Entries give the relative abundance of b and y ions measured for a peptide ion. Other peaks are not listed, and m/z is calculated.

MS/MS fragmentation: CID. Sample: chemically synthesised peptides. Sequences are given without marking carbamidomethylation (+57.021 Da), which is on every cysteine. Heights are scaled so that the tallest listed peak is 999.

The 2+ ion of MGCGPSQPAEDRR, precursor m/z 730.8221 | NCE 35
<peaks>
331.220/999 "y_2+"
349.100/66 "b_3+"
372.193/21 "y_6++"
406.121/21 "b_4+"
436.223/21 "y_7++"
446.247/108 "y_3+"
479.739/5 "y_8++"
503.174/36 "b_5+"
528.265/176 "y_9++"
556.776/137 "y_10++"
575.290/43 "y_4+"
590.206/69 "b_6+"
636.791/117 "y_11++"
643.766/41 "b_12++"
646.327/51 "y_5+"
665.302/275 "y_12++"
718.265/368 "b_7+"
743.379/60 "y_6+"
815.317/120 "b_8+"
871.438/18 "y_7+"
886.355/38 "b_9+"
958.470/17 "y_8+"
1015.397/124 "b_10+"
1112.544/83 "y_10+"
1130.424/699 "b_11+"
1286.525/115 "b_12+"
</peaks>

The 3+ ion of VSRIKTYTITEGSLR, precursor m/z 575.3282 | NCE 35
<peaks>
172.108/1 "b_3++"
175.119/37 "y_1+"
187.108/37 "b_2+"
188.121/6 "y_3++"
281.153/11 "y_5++"
288.203/39 "y_2+"
292.698/13 "b_5++"
331.677/20 "y_6++"
343.209/84 "b_3+"
343.221/84 "b_6++"
375.235/88 "y_3+"
388.219/24 "y_7++"
424.753/122 "b_7++"
432.257/419 "y_4+"
438.743/140 "y_8++"
456.293/62 "b_4+"
475.277/148 "b_8++"
520.275/20 "y_9++"
531.819/177 "b_9++"
561.299/423 "y_5+"
582.343/35 "b_10++"
584.388/169 "b_5+"
646.864/147 "b_11++"
662.347/999 "y_6+"
675.375/39 "b_12++"
685.436/75 "b_6+"
691.388/24 "y_12++"
718.891/17 "b_13++"
769.438/22 "y_13++"
775.431/326 "y_7+"
775.433/326 "b_14++"
812.954/37 "y_14++"
848.499/104 "b_7+"
876.479/160 "y_8+"
949.547/40 "b_8+"
1039.542/19 "y_9+"
1062.631/22 "b_9+"
1140.589/5 "y_10+"
1163.678/4 "b_10+"
</peaks>

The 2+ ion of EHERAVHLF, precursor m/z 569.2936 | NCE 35
<peaks>
166.086/24 "y_1+"
258.152/17 "y_4++"
267.109/57 "b_2+"
279.170/64 "y_2+"
312.148/14 "b_5++"
396.151/15 "b_3+"
416.229/182 "y_3+"
430.212/625 "b_7++"
436.243/40 "y_7++"
486.754/999 "b_8++"
504.772/150 "y_8++"
515.298/50 "y_4+"
552.253/853 "b_4+"
623.290/28 "b_5+"
722.358/123 "b_6+"
742.436/41 "y_6+"
859.417/106 "b_7+"
871.478/44 "y_7+"
972.501/93 "b_8+"
1008.537/57 "y_8+"
</peaks>

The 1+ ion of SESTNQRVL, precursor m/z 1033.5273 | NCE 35
<peaks>
304.114/11 "b_3+"
387.271/20 "y_3+"
405.162/9 "b_4+"
515.330/33 "y_4+"
519.205/5 "b_5+"
629.373/33 "y_5+"
647.263/35 "b_6+"
730.421/22 "y_6+"
803.364/436 "b_7+"
817.453/999 "y_7+"
902.433/131 "b_8+"
946.495/8 "y_8+"
</peaks>

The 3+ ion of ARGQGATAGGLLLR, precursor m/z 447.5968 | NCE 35
<peaks>
143.087/7 "b_3++"
175.119/67 "y_1+"
201.147/5 "y_3++"
207.116/1 "b_4++"
228.146/13 "b_2+"
257.689/32 "y_4++"
271.146/34 "b_6++"
285.167/5 "b_3+"
286.200/36 "y_5++"
288.203/290 "y_2+"
314.711/69 "y_6++"
321.670/86 "b_7++"
350.229/185 "y_7++"
357.188/556 "b_8++"
385.699/366 "b_9++"
400.753/108 "y_8++"
401.287/509 "y_3+"
413.226/20 "b_4+"
414.210/96 "b_10++"
470.247/21 "b_5+"
470.752/349 "b_11++"
514.371/119 "y_4+"
527.294/323 "b_12++"
528.812/5 "y_11++"
541.284/87 "b_6+"
557.322/6 "y_12++"
571.393/403 "y_5+"
583.836/112 "b_13++"
628.414/999 "y_6+"
635.373/2 "y_13++"
642.332/95 "b_7+"
699.451/81 "y_7+"
713.369/41 "b_8+"
770.390/15 "b_9+"
800.499/36 "y_8+"
827.412/16 "b_10+"
871.536/1 "y_9+"
928.557/1 "y_10+"
940.496/2 "b_11+"
1053.580/1 "b_12+"
</peaks>